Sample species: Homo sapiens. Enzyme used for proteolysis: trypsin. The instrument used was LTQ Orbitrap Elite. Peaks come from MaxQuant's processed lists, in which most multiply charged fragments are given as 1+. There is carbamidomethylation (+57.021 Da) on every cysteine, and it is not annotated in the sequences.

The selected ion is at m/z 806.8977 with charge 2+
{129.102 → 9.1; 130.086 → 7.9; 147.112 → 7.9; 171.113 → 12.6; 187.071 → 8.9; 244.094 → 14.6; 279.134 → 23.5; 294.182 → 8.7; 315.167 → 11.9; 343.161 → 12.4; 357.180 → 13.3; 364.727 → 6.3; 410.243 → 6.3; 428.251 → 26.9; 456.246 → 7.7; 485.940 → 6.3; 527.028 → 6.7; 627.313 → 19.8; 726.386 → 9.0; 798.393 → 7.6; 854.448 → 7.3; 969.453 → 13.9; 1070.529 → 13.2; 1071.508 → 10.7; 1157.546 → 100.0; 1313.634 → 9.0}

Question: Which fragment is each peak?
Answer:
147.112 → y1
294.182 → y2
627.313 → y5
726.386 → y6
854.448 → y7
969.453 → y8
1070.529 → y9
1157.546 → y10
1313.634 → y12
171.113 → b2
357.180 → b4
456.246 → b5
129.102 → y1-H2O
130.086 → y1-NH3
428.251 → a5
798.393 → precursor-NH3^2
187.071 → int GE
244.094 → int DQ
343.161 → int DQV

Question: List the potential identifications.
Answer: LGEGVSTDQVGEFFK
Chance of being right: 0.99